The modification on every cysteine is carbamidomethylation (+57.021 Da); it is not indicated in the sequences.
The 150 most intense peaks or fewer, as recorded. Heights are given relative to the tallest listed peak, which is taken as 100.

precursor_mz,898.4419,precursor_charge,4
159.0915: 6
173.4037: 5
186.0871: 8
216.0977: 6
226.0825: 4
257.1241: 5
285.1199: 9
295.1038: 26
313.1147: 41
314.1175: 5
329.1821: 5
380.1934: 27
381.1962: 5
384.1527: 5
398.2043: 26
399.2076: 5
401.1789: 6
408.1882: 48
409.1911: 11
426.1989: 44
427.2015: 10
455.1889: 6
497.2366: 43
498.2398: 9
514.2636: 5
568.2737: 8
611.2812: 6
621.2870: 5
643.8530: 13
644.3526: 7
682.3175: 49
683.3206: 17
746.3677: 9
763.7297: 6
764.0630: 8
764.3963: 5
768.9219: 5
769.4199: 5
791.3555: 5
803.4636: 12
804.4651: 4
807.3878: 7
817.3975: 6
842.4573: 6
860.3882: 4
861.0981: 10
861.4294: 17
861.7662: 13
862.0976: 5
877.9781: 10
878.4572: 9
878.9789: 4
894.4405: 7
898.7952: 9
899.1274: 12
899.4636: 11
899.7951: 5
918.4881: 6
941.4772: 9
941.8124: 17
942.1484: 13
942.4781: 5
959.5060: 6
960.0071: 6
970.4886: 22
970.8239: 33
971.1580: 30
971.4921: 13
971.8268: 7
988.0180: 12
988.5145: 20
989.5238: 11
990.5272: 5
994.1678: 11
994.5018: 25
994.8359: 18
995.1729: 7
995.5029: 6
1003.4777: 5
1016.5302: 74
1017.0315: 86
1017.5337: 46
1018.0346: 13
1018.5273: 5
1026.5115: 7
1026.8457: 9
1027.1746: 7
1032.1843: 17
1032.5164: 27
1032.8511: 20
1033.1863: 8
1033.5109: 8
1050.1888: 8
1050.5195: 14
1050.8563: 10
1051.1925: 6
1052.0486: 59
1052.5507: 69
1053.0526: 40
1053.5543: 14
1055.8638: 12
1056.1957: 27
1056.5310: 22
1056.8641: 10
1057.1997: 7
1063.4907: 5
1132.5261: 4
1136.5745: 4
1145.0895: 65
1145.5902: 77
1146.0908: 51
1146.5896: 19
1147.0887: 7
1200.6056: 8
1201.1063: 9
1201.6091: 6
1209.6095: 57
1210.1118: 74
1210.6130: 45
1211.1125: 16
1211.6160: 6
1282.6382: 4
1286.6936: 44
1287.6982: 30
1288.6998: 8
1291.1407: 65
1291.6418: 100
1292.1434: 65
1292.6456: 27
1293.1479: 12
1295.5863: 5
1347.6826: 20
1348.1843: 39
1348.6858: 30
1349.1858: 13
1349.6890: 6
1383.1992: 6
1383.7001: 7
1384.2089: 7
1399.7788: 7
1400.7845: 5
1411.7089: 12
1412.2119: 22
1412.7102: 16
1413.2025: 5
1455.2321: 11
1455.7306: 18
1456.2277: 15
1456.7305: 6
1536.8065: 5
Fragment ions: no ion series assigned
Sequence: none found

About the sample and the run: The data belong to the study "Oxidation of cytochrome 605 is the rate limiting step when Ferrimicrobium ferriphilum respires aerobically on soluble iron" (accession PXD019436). The sample derives from Ferrimicrobium acidiphilum DSM 19497. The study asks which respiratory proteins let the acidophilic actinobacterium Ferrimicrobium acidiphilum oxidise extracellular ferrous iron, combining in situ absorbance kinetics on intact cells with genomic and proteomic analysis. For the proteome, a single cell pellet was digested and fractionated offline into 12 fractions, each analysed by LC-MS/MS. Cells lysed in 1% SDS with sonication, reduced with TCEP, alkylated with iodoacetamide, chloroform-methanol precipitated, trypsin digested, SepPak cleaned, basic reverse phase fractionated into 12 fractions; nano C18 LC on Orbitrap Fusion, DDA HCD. The sample: strain: DSM 19497; material: cells. Digested with trypsin. MS2 spectra: HCD, acquired on Orbitrap Fusion.